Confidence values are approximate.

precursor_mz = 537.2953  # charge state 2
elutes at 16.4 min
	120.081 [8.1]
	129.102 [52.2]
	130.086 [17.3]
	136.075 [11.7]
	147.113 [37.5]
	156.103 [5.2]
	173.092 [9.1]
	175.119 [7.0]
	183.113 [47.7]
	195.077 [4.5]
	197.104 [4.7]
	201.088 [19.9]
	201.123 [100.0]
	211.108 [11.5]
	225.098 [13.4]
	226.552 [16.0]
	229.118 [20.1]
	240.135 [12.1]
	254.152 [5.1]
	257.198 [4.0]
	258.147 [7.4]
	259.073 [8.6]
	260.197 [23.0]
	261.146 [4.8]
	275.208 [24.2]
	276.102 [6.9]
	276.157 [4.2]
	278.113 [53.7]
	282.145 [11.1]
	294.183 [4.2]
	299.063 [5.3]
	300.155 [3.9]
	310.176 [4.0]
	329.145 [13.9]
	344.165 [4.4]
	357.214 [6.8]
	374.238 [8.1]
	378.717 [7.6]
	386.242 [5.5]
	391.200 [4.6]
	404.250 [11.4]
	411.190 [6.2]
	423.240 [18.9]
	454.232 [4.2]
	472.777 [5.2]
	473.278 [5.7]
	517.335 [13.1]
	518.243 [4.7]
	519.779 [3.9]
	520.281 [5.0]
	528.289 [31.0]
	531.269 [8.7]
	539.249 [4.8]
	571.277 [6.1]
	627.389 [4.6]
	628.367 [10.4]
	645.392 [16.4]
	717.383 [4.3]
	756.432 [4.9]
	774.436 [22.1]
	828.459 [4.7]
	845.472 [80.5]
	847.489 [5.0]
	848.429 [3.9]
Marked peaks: a(2) at 201.123 | y(7) at 845.472 | y(1)-H2O at 129.102 | y(1) at 147.113 | p-H2O(2+) at 528.289 | y(2) at 275.208 | y(6) at 774.436 | b(2) at 229.118 | int. AE at 201.088 | y(7)(2+) at 423.240 | y(1)-NH3 at 130.086 | y(5) at 645.392 | int. AEQ at 329.145 | y(4) at 517.335 | int. EK-H2O at 240.135 | b(2)-H2O at 211.108 | y(3) at 404.250 | b(3)-H2O at 282.145 | y(5)-NH3 at 628.367 | int. AE-CO at 173.092 | y(6)-H2O(2+) at 378.717 | int. EK at 258.147 | b(4)-H2O at 411.190 | y(8)(2+) M+1 at 473.278 | y(3)-H2O at 386.242 | y(8)(2+) at 472.777 | y(6)-H2O at 756.432 | b(5)-H2O at 539.249 | y(2)-H2O at 257.198 | b(3) at 300.155
ID: EVAEQLEKK (confidence 99%)
Elemental formula: C46H80N12O17; Precursor mass error: -0.4 ppm; Explained intensity: 65%; Backbone bonds with an ion: 8 of 8; Source protein: DegV family protein (CBS1_00640, A0ABX5QPT9); Position in protein: 149-157; Specificity: one end was not made by the enzyme

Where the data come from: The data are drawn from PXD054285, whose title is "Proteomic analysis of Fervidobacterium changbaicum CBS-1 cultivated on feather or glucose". In terms of species, the sample is from Fervidobacterium changbaicum. Comparative shotgun proteomics of the thermophilic bacterium Fervidobacterium changbaicum CBS-1 grown anaerobically on chicken feather or glucose as sole carbon source. Cellular proteome and exoproteome were analysed to find enzymes involved in feather keratin degradation. Conditions of this sample: strain: CBS-1; genome: CP026721. enzyme=trypsin. Measured on Orbitrap Exploris 480.